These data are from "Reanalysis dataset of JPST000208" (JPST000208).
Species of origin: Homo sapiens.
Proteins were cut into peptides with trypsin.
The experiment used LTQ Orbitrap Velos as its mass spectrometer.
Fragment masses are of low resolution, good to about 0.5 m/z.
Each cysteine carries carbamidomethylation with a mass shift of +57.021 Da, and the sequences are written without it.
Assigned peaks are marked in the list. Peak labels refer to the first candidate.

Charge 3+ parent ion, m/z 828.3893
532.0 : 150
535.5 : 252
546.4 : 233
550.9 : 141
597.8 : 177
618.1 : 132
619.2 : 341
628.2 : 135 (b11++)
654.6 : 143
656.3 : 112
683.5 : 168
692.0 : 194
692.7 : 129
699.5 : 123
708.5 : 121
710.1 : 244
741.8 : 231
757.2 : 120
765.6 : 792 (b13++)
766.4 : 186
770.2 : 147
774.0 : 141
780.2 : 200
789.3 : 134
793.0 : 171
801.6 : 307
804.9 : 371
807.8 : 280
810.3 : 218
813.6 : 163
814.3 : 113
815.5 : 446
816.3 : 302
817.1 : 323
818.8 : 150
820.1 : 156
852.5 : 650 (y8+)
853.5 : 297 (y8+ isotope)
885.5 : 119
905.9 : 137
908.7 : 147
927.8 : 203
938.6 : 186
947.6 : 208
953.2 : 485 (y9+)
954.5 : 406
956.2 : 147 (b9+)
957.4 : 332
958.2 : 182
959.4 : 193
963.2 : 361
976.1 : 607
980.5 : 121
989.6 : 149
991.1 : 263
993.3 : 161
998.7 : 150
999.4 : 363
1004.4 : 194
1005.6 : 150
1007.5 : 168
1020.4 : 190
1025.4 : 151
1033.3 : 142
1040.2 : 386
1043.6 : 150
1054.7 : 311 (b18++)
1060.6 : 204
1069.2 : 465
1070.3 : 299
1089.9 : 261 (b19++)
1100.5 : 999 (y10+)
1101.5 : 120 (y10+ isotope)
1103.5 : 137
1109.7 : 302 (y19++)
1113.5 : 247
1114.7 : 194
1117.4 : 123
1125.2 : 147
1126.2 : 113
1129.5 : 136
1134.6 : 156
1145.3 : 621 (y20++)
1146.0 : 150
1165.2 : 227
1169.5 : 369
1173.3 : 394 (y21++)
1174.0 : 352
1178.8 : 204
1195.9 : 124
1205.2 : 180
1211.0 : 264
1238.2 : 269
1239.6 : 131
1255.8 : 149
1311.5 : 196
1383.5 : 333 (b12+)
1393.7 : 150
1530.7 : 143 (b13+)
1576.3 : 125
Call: HGACVNAMDLWQFTPLHEAASK
Chance of being right: 90%
Runners-up: -
Mods: only the fixed ones; Matched intensity: 25%; Measured neutral mass: 2482.146 Da